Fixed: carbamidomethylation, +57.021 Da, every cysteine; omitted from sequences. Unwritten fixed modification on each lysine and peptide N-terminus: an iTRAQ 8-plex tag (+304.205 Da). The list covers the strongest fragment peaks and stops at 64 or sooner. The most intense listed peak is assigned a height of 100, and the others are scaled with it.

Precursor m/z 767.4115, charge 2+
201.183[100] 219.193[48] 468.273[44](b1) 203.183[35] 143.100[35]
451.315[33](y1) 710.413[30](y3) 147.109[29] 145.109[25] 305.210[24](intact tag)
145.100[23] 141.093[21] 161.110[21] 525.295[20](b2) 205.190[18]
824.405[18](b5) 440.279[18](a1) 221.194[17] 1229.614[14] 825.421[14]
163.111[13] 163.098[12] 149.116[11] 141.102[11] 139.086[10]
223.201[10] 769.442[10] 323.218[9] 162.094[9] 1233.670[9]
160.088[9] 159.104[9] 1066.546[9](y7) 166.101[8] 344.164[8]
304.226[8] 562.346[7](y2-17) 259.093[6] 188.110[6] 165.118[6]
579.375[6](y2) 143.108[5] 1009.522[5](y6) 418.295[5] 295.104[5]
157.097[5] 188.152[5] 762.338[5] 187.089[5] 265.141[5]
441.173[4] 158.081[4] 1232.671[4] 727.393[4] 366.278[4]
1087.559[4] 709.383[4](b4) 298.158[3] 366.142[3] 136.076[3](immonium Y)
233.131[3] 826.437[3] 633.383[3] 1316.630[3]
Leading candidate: YGPSN[Deamidated]MQK
Chance of being right: 99%
Mods: deamidation on N5
Matched intensity: 25%
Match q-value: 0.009
Protein match: Phycobiliprotein ApcE (apcE, B0JW16)
Protein positions: 152-159
Protein's organism: Microcystis aeruginosa

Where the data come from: Taxon: Microcystis aeruginosa. Conditions of this sample: strain: FACHB-905; material: cells; medium: BG-11 with varied phosphorus; time: 7 days; mixed conditions: phosphorus 5.4 mg/L (2 replicates), 0.054 mg/L (3 replicates), 0 mg/L (3 replicates); fraction: SCX fraction 7. Protein cleavage by trypsin. The fragmentation method was HCD, and the measurements were made on Q Exactive HF.